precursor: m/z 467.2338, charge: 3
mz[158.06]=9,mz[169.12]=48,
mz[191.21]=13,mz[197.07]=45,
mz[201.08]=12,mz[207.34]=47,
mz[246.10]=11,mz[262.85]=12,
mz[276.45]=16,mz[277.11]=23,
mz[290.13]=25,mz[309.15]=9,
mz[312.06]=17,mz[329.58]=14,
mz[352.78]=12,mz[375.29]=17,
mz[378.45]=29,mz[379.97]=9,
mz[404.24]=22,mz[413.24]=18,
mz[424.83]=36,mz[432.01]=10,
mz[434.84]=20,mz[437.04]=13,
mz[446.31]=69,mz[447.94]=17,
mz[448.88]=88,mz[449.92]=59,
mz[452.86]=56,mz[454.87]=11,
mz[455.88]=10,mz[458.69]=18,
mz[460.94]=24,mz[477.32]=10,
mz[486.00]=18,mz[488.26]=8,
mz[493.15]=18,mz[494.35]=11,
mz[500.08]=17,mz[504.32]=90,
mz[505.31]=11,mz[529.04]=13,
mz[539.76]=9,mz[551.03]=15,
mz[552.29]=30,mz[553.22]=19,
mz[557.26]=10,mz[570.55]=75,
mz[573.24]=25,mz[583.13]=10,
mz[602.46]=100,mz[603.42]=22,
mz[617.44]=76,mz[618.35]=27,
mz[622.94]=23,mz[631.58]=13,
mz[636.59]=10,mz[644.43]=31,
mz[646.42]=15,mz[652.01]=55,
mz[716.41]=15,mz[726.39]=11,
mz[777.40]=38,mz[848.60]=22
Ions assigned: 375.29 -> y3; 504.32 -> y4; 617.44 -> y5; 777.40 -> y6; 848.60 -> y7; 424.83 -> y7++; 529.04 -> y9++; 602.46 -> y10++; 652.01 -> y11++; 197.07 -> b2; 552.29 -> b5; 448.88 -> b8++; 169.12 -> a2; 505.31 -> y4 isotope; 618.35 -> y5 isotope
Matches:
1) PVM[+15.9949]AHAC[+57.0215]LESIR	near certain
Mods: oxidation on M3 and carbamidomethylation on C7; Precursor mass error: +3.4 ppm; Matched intensity: 41%; Protein match: Fumarate hydratase class II (fumC, U1FE75); Position in protein: 365-376; Taxon: Cutibacterium granulosum; Precursor neutral mass: 1398.680 Da; Stretches of unproven order: A4-H5, S10-R12

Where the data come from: The biological source of the sample is Cutibacterium granulosum DSM 20700. Proteolytic enzyme: trypsin. Mass spectrometer: Orbitrap Fusion Lumos. Fragmentation method: CID. Fragments were measured at unit resolution, so match them within 0.5 m/z.